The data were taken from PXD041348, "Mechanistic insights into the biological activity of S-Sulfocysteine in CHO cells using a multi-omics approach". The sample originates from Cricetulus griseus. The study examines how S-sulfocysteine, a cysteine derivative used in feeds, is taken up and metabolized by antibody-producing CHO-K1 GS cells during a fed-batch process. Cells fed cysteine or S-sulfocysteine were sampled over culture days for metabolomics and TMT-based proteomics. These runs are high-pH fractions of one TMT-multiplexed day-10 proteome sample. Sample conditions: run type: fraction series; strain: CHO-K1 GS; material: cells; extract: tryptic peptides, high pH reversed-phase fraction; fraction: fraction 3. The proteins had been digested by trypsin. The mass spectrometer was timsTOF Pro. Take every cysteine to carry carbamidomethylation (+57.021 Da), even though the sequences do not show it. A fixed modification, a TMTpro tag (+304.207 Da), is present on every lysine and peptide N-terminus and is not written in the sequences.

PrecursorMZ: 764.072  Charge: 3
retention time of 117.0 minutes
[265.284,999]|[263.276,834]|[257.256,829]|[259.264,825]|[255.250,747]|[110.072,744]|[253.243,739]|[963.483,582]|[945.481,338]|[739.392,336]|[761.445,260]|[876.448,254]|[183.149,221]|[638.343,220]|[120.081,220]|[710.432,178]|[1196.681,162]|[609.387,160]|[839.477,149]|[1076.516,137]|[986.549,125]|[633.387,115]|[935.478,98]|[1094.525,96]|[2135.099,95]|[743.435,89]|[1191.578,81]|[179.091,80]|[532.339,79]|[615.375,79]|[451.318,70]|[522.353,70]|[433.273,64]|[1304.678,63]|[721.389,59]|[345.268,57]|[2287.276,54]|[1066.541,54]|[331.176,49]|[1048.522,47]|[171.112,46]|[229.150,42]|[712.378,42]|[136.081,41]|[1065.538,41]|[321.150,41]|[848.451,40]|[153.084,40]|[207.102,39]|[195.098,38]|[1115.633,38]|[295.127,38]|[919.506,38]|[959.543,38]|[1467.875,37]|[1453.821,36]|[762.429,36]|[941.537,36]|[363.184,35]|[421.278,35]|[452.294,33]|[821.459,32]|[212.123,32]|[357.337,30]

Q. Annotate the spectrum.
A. 451.318 = y1 +K; 522.353 = y2 +A; 609.387 = y3 +S; 710.432 = y4 +T; 839.477 = y5 +E; 986.549 = y6 +F; 1196.681 = y8 +PL; 638.343 = b3 +FAD; 739.392 = b4 +T; 876.448 = b5 +H; 963.483 = b6 +S; 1094.525 = b7 +M; 1191.578 = b8 +P; 1304.678 = b9 +L; 821.459 = y5-H2O; 721.389 = b4-H2O; 945.481 = b6-H2O; 1076.516 = b7-H2O; 848.451 = a5; 110.072 = imm H; 120.081 = imm F

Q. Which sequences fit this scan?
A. FADTHSMPLFETSAK
Confidence: 99%

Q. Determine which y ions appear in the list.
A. y1, y2, y3, y4, y5, y6 and y8.

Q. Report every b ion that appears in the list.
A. b3, b4, b5, b6, b7, b8 and b9.